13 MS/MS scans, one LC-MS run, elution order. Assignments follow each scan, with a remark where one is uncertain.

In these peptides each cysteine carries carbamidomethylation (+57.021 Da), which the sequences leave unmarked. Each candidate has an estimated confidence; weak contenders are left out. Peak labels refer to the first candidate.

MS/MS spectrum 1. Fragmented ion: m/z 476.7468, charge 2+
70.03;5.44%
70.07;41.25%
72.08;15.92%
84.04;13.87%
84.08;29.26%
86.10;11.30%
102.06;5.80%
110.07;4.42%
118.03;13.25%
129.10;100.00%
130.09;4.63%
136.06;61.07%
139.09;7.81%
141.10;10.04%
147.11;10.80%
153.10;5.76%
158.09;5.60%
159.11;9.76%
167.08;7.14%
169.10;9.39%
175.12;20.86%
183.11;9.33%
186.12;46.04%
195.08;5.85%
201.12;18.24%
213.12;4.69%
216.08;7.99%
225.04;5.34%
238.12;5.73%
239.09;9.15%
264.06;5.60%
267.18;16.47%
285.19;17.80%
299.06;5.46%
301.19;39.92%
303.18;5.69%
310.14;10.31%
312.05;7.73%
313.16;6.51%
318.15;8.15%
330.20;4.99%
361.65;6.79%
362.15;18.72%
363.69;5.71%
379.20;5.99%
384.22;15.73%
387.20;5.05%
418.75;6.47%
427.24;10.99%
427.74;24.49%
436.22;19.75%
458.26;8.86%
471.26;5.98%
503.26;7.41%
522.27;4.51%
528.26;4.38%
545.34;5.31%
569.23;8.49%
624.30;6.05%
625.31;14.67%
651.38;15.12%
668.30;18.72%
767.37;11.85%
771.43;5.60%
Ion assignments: immonium P 70.07, immonium V 72.08, immonium K-NH3 84.08, y1-H2O 129.10, y1-NH3 130.09, y1 147.11, b2-NH3 169.10, b2 186.12, b3-H2O 267.18, b3 285.19, y3 301.19, b6-NH3²⁺ 318.15, y4-H3PO4 384.22, y5-H3PO4 471.26, y5 569.23, b7-H3PO4 651.38, y6 668.30, y7 767.37
Interpretation: GKVVST[Phospho]PGK
Certainty: 0.85
Next best: GKVVS[Phospho]TPGK (0.10)
Localization is not certain.
Formula: C38H70N11O15P | Share of listed intensity explained: 48% | Cleavages seen: 5 of 8 | Neutral mass: 951.479 Da

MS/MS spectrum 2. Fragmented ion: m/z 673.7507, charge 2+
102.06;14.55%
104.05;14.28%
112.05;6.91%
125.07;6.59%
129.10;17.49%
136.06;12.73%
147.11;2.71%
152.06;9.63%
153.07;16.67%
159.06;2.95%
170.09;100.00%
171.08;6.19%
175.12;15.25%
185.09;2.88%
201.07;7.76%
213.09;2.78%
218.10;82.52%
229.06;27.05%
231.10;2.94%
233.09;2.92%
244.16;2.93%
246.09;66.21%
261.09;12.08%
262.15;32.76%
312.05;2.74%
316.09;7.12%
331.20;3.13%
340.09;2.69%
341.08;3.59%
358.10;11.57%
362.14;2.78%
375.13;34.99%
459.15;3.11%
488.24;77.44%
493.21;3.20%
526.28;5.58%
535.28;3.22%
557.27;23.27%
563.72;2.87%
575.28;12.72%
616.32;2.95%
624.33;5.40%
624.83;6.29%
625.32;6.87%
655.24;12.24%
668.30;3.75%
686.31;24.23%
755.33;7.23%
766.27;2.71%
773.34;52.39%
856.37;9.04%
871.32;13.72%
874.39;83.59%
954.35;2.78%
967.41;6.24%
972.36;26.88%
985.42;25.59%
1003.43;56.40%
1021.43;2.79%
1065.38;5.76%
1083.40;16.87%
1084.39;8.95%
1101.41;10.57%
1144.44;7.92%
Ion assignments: immonium E 102.06, immonium M 104.05, y1 175.12, int(ET-H2O) 213.09, a2 218.10, b2-NH3 229.06, int(ET) 231.10, int(ME-CO) 233.09, b2 246.09, int(ME) 261.09, y2 262.15, b3-NH3 358.10, int(MET) 362.14, b3 375.13, b4-NH3 459.15, y4 488.24, y5-H3PO4 557.27, y5 655.24, y6-H3PO4 686.31, y6-H2O 766.27, y7-H3PO4 773.34, y7 871.32, y8-H3PO4 874.39, y8-H2O 954.35, y8 972.36, y9-H3PO4 1003.43, y9-H2O 1083.40, y9-NH3 1084.39, y9 1101.41
Interpretation: NMETSES[Phospho]PESR
Certainty: 0.99
Formula: C48H80N15O26PS | Share of listed intensity explained: 69% | Cleavages seen: 7 of 10 | Neutral mass: 1345.487 Da

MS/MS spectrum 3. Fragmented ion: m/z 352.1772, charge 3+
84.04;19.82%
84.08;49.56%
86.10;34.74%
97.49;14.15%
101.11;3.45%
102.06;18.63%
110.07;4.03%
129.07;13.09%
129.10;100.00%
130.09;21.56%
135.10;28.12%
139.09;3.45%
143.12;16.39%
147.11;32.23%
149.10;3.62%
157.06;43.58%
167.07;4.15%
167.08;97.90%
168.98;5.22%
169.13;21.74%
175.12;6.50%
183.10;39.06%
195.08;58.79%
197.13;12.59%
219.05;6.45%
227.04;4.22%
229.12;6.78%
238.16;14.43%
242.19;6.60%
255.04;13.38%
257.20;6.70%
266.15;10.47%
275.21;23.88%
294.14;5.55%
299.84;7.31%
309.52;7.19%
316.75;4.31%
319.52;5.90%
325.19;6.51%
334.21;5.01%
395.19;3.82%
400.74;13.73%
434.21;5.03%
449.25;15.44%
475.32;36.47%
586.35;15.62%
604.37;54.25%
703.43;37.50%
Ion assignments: immonium E-H2O 84.04, immonium K-NH3 84.08, immonium L/I 86.10, immonium K 101.11, immonium E 102.06, y1-H2O 129.10, y1-NH3 130.09, y1 147.11, b2-H3PO4 157.06, a2 227.04, y4²⁺ 238.16, b2 255.04, y2-H2O 257.20, y2 275.21, parent-H3PO4³⁺ 319.52, y7²⁺ 400.74, y4 475.32, y5-H2O 586.35, y5 604.37, y6 703.43
Interpretation: S[Phospho]SPVESLKK
Certainty: 0.55
Next best: SS[Phospho]PVESLKK (0.45)
Localization is not certain.
Neutral mass: 1053.510 Da

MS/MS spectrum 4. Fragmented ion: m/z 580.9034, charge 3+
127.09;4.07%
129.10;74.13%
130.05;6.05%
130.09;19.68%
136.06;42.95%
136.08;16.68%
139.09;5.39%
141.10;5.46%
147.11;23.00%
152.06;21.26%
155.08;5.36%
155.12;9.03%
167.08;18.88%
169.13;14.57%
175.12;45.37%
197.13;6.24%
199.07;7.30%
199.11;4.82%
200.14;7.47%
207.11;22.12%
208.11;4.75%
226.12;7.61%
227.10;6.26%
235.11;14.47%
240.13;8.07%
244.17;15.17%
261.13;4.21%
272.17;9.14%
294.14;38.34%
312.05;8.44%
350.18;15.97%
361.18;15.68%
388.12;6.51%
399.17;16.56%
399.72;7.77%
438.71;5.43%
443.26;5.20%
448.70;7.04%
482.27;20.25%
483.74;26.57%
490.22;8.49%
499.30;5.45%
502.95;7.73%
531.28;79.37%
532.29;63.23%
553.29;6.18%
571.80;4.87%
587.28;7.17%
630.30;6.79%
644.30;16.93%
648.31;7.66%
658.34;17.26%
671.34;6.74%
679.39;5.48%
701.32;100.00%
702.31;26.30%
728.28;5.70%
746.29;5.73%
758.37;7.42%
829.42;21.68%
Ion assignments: y1 175.12, y5²⁺ 294.14, y3 361.18, y10-H3PO4²⁺ 483.74, y4 490.22, y5 587.28, y6 644.30, y7 701.32, y13²⁺ 728.28, b7-H3PO4 746.29
Interpretation: VVSHSS[Phospho]S[Phospho]PVGGPEGER
Certainty: 0.35
Next best: VVS[Phospho]HSSS[Phospho]PVGGPEGER (0.30); VVSHS[Phospho]SS[Phospho]PVGGPEGER (0.25)
Localization is not certain.
Neutral mass: 1739.688 Da

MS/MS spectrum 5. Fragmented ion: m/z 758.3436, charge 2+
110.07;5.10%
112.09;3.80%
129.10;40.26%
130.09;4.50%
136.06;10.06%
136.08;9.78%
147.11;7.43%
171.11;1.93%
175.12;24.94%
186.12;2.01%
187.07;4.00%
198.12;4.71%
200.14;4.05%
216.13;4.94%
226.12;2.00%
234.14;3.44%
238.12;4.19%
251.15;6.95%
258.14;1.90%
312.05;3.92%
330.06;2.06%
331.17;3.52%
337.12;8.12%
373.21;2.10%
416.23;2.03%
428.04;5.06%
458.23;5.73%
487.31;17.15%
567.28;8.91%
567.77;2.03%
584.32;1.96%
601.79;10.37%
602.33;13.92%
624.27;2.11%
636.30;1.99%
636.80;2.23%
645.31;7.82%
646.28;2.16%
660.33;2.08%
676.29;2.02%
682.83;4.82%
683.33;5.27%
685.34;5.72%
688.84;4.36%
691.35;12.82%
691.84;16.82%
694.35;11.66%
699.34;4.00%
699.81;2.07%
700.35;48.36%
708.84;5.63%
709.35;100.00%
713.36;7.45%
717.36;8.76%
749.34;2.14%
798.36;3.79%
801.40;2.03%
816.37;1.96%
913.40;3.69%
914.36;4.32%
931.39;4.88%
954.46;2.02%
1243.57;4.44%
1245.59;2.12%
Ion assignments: immonium R-NH3 112.09, y1 175.12, b2-H2O 198.12, b2 216.13, y4 487.31, y10²⁺ 567.28, y5-H2O 584.32, y11-H3PO4²⁺ 601.79, y12-H3PO4²⁺ 645.31, parent-H3PO4²⁺ 709.35, y6 717.36, parent-H2O²⁺ 749.34, b8-H3PO4 816.37, b9-H3PO4 931.39
Interpretation: KSS[Phospho]TSIDDDVGRR
Certainty: 0.95
Formula: C56H99N20O27P | Share of listed intensity explained: 39% | Cleavages seen: 5 of 12 | Neutral mass: 1514.673 Da

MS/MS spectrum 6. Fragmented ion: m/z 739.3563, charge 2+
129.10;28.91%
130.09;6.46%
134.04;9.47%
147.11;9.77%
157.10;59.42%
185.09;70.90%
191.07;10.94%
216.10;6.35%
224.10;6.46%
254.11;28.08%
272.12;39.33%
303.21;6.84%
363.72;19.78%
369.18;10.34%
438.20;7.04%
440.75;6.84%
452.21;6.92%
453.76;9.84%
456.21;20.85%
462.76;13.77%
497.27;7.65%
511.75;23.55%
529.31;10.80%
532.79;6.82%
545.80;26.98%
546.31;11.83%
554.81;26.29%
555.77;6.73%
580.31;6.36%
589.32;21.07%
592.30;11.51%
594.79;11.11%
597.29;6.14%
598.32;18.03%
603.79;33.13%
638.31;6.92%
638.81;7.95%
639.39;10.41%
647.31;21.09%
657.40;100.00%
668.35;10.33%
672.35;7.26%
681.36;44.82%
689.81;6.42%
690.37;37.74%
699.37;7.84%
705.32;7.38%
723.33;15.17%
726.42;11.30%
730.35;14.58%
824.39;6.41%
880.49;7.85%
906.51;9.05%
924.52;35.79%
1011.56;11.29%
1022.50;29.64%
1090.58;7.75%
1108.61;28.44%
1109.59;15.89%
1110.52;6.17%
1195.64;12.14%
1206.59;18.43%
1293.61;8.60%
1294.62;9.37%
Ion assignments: y1-H2O 129.10, y1-NH3 130.09, y1 147.11, a2 157.10, b2 185.09, b3-H2O 254.11, b3 272.12, y2 303.21, y7-H3PO4²⁺ 363.72, b4 369.18, b5-H2O 438.20, b5 456.21, y9-H3PO4²⁺ 462.76, y9²⁺ 511.75, y11-H3PO4²⁺ 554.81, y11-H2O²⁺ 594.79, y12-H3PO4²⁺ 598.32, y11²⁺ 603.79, y12-H2O²⁺ 638.31, y12-H2O²⁺ iso1 638.81, y6-H2O 639.39, y12²⁺ 647.31, y6 657.40, parent-H3PO4²⁺ 690.37, b8-H3PO4 723.33, y7-H3PO4 726.42, parent-H2O²⁺ 730.35, y7 824.39, y9-H3PO4 924.52, y10-H3PO4 1011.56, y9 1022.50, y11-H3PO4 1108.61, y12-H3PO4 1195.64, y11 1206.59, y12 1293.61
Interpretation: SPSPSPTS[Phospho]PGSLRK
Certainty: 0.99
Formula: C59H101N18O24P | Share of listed intensity explained: 72% | Cleavages seen: 8 of 13 | Neutral mass: 1476.698 Da

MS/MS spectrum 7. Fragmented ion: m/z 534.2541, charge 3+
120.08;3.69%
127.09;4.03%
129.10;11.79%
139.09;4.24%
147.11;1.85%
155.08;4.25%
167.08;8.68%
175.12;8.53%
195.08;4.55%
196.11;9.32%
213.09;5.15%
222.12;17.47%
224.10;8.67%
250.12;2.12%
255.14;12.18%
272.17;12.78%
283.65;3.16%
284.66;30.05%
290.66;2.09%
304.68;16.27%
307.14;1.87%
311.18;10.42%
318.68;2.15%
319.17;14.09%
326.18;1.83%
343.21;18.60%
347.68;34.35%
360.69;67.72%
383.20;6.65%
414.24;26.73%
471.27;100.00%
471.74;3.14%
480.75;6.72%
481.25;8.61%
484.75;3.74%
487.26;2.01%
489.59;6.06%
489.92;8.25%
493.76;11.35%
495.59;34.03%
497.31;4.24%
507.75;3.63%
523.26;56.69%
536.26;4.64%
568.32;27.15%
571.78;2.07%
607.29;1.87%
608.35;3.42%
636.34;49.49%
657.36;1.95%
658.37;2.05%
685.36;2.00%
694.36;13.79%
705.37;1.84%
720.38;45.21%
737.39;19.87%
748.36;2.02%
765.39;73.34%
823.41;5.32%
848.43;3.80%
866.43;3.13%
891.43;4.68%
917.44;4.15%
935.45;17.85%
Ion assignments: a2 127.09, b2 155.08, y1 175.12, b4-NH3²⁺ 196.11, int(PD) 213.09, y2-NH3 255.14, y2 272.17, y6²⁺ 284.66, b3 311.18, b6²⁺ 318.68, y7-H3PO4²⁺ 319.17, y3 343.21, b7²⁺ 383.20, y4 414.24, y5 471.27, b5 523.26, y6 568.32, a6 608.35, b6 636.34, a7 737.39, b7-NH3 748.36, b7 765.39, b8-H2O 848.43, b8 866.43, b9-H3PO4 935.45
Interpretation: GPRPDLETS[Phospho]PGAAPR
Certainty: 0.98
Formula: C64H106N21O25P | Share of listed intensity explained: 58% | Cleavages seen: 12 of 14 | Neutral mass: 1599.740 Da

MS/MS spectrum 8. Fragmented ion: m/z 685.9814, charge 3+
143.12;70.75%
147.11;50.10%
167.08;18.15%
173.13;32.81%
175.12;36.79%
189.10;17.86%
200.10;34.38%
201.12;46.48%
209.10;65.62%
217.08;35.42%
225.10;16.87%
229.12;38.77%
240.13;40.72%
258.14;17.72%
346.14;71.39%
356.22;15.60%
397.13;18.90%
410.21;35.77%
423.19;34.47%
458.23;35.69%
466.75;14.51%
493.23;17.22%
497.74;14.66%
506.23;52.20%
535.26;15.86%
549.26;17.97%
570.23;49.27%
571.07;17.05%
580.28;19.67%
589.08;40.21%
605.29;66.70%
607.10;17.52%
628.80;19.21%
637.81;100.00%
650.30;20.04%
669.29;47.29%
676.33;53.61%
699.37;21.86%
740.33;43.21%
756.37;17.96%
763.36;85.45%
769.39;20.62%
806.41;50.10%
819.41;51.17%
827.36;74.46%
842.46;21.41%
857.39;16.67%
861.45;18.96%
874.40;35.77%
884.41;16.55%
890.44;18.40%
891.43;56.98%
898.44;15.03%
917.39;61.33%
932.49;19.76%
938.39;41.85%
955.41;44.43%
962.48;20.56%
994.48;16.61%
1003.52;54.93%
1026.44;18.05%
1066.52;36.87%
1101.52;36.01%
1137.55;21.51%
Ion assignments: a2 143.12, y1 147.11, b3-H3PO4 240.13, y2-H2O 258.14, b8-H3PO4²⁺ 410.21, y3 423.19, b9-H3PO4²⁺ 466.75, y4-CH4SO 506.23, y4 570.23, y5-CH4SO 605.29, b12-NH3²⁺ 650.30, y5 669.29, y6 740.33, y7-CH4SO 763.36, b8-H3PO4 819.41, y7 827.36, b8 917.39, b9-H3PO4 932.49, y8-NH3 938.39, y8 955.41, b10-H3PO4 1003.52, y9 1026.44, b10 1101.52
Interpretation: GIS[Phospho]LSHQNLAQSAVM[Oxidation]M[Oxidation]EK
Certainty: 0.80
Next best: GISLS[Phospho]HQNLAQSAVM[Oxidation]M[Oxidation]EK (0.15)
Localization is not certain.
Neutral mass: 2054.922 Da

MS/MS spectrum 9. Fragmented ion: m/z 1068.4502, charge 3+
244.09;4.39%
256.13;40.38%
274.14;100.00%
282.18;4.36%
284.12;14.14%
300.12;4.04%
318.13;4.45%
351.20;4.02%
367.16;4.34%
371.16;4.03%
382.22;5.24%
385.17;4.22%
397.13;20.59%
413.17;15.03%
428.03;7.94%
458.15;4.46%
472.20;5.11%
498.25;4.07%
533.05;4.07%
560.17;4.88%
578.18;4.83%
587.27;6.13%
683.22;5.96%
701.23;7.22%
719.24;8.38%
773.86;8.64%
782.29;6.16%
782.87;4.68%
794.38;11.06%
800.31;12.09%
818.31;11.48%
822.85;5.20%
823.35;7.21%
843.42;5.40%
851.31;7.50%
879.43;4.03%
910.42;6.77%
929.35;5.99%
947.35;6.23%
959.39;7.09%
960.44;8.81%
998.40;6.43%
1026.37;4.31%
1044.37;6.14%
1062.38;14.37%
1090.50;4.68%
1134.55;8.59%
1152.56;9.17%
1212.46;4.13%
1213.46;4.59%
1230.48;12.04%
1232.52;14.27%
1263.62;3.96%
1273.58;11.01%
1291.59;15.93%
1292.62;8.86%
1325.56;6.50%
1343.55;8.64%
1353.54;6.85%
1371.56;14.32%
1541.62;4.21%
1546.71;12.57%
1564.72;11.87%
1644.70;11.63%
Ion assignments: int(DQ) 244.09, y3-H2O 256.13, y3 274.14, int(PAL) 282.18, int(DPA) 284.12, int(SEPG) 371.16, int(PQR) 382.22, y4-H2O 385.17, int(EDPA) 413.17, b5-H2O 458.15, y5-H2O 472.20, int(PALSE) 498.25, int(PS[Phospho]PSE) 578.18, y6 587.27, b7-H2O 701.23, b7 719.24, y15-H3PO4²⁺ 773.86, b8-H2O 800.31, b8 818.31, y15²⁺ 822.85, y15²⁺ iso1 823.35, y8 851.31, b9-H2O 929.35, b9 947.35, b10-H2O 1044.37, b10 1062.38, y11-H3PO4 1134.55, b12-H2O 1212.46, b12-NH3 1213.46, b12 1230.48, y11 1232.52, b13-H2O 1325.56, b13 1343.55, b15-H2O 1541.62, y15-H3PO4 1546.71, y15 1644.70
Interpretation: DGSSEDQVEDPALSEPGEEPQRPS[Phospho]PSEPGT
Certainty: 0.85
Formula: C127H196N35O60P | Share of listed intensity explained: 66% | Cleavages seen: 11 of 29 | Neutral mass: 3202.329 Da

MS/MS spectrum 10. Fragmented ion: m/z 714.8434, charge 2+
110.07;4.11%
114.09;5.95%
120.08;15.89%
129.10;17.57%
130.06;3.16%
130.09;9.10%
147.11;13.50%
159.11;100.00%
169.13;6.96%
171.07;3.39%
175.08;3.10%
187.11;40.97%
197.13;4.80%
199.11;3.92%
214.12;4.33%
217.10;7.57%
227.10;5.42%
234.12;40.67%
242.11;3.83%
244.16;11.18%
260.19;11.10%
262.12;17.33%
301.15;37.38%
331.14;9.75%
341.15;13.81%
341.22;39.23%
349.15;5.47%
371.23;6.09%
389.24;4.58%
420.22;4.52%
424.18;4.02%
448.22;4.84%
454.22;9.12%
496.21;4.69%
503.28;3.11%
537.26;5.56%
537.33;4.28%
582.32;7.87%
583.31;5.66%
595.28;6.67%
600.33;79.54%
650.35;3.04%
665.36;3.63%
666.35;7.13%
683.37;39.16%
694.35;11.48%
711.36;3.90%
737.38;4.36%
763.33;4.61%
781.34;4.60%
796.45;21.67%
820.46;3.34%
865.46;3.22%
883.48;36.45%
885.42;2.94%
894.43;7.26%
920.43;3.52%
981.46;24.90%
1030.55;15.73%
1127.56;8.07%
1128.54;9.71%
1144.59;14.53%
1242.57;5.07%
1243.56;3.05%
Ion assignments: immonium F 120.08, y1-H2O 129.10, y1-NH3 130.09, y1 147.11, a2 159.11, b2 187.11, int(VN) 214.12, int(NF-CO) 234.12, y2 260.19, int(NF) 262.12, b3 301.15, int(NFS-H2O) 331.14, int(PNE) 341.15, int(NFS) 349.15, y3-H2O 371.23, y3 389.24, a4 420.22, b4 448.22, int(PNEI) 454.22, y4 503.28, y5-H2O 582.32, y5-NH3 583.31, y5 600.33, y6-H3PO4 683.37, y6-H2O 763.33, y6 781.34, y7-H3PO4 796.45, y8-H3PO4 883.48, y7 894.43, y8 981.46, y9-H3PO4 1030.55, y10-H3PO4 1144.59, y10 1242.57
Interpretation: SVNFSLT[Phospho]PNEIK
Certainty: 0.99
Formula: C60H98N15O23P | Share of listed intensity explained: 77% | Cleavages seen: 10 of 11 | Neutral mass: 1427.672 Da

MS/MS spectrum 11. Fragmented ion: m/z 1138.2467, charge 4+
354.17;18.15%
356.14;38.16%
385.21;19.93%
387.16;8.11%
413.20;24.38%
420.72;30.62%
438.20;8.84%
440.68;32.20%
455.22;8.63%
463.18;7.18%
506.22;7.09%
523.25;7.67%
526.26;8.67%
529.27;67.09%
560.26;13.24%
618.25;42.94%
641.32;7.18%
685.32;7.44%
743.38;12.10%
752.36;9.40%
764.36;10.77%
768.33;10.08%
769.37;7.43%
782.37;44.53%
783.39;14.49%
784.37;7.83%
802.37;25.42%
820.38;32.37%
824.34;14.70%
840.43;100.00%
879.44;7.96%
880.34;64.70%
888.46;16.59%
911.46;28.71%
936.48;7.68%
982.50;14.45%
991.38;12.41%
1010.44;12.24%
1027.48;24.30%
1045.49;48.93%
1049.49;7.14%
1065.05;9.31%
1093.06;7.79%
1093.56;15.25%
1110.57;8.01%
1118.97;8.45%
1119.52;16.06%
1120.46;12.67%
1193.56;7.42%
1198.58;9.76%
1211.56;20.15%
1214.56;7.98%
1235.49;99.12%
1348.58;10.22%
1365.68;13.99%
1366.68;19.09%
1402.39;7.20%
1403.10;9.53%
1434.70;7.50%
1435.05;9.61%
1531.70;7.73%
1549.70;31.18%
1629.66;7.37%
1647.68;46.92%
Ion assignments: int(PEE) 356.14, b3-H2O 387.16, int(PSDL) 413.20, y7²⁺ 440.68, int(YPSD) 463.18, b4 506.22, b9²⁺ 523.25, y4 529.27, y10²⁺ 618.25, y6-H3PO4 685.32, y7-H3PO4 782.37, b7-H2O 802.37, b7 820.38, y14²⁺ 824.34, y7 880.34, y8-H2O 991.38, b9-H2O 1027.48, b9 1045.49, b20²⁺ 1120.46, b11-H3PO4 1211.56, y10 1235.49, y14-H3PO4 1549.70, y14-H2O 1629.66, y14 1647.68
Interpretation: EFQTGKEPQPS[Phospho]PPAQETGYSTLAQSYPSDLPEEPSS[Phospho]PQER
Certainty: 0.65
Next best: EFQTGKEPQPS[Phospho]PPAQETGYSTLAQSYPSDLPEEPS[Phospho]SPQER (0.10)
Localization is not certain.
Neutral mass: 4548.958 Da

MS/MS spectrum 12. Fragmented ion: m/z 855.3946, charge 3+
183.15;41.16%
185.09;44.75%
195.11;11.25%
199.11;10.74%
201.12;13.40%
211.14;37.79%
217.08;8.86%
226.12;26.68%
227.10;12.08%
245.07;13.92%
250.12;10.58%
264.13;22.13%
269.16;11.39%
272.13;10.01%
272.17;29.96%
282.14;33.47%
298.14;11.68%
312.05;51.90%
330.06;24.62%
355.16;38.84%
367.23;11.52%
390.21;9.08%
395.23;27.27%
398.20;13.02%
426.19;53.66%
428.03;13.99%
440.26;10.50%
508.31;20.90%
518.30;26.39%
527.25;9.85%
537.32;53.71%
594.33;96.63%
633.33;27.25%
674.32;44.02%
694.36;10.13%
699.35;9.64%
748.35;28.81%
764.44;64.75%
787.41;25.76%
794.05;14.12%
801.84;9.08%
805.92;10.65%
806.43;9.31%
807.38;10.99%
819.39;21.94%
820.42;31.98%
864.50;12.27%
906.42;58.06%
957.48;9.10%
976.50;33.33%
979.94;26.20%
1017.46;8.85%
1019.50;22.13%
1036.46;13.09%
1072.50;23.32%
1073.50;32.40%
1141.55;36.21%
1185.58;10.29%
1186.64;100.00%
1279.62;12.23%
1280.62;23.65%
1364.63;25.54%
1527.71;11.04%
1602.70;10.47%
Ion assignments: b2 185.09, b3-H2O 264.13, b3 282.14, a4 367.23, y4 390.21, b4 395.23, b5 508.31, y5 518.30, y6 633.33, y7 748.35, y8 819.39, y9 906.42, y19-H3PO4²⁺ 979.94, y10 1019.50, y22-H3PO4²⁺ 1141.55, y13-H3PO4 1364.63, y14-H3PO4 1527.71
Interpretation: SPPLIGSESAYES[Phospho]FLSADDKASGR
Certainty: 0.75
Next best: SPPLIGS[Phospho]ESAYESFLSADDKASGR (0.10); SPPLIGSES[Phospho]AYESFLSADDKASGR (0.10)
Localization is not certain.
Neutral mass: 2563.162 Da

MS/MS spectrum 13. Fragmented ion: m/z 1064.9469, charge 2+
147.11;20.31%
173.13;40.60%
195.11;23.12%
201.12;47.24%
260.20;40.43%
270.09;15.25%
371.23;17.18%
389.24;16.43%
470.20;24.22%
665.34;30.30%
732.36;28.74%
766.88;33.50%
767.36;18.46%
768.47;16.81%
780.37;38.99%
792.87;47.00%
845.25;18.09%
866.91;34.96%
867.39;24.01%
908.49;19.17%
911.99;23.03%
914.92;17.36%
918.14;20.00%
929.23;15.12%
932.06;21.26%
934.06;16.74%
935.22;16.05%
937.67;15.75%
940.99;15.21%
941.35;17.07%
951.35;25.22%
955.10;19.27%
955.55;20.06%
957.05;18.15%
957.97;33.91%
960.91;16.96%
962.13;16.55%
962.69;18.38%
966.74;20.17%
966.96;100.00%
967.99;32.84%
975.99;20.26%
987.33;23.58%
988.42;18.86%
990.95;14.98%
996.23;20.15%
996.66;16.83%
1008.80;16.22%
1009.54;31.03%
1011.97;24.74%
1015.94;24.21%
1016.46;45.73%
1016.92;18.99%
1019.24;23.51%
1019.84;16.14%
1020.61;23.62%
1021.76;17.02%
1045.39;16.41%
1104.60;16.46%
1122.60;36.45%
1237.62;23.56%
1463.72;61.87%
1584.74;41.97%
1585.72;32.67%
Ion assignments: y1 147.11, a2 173.13, b2 201.12, y2 260.20, y3-H2O 371.23, y3 389.24, y5 665.34, y12²⁺ 732.36, y13-H3PO4²⁺ 766.88, y6 780.37, parent-H3PO4²⁺ 1015.94, y9-H2O 1104.60, y9 1122.60, y10 1237.62, y12 1463.72
Interpretation: SLMS[Phospho]S[Phospho]PEDLTKDFEELK
Certainty: 0.90
Next best: S[Phospho]LMSS[Phospho]PEDLTKDFEELK (0.05)
Localization is not certain.
Formula: C85H139N19O38P2S | Share of listed intensity explained: 29% | Cleavages seen: 9 of 16 | Neutral mass: 2127.879 Da

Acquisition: Species in the dataset: Macaca mulatta and Rattus norvegicus. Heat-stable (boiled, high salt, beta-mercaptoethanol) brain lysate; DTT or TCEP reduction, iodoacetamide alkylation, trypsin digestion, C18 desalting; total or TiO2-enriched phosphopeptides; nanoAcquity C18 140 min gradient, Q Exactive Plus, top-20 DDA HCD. Cleavage enzyme: trypsin.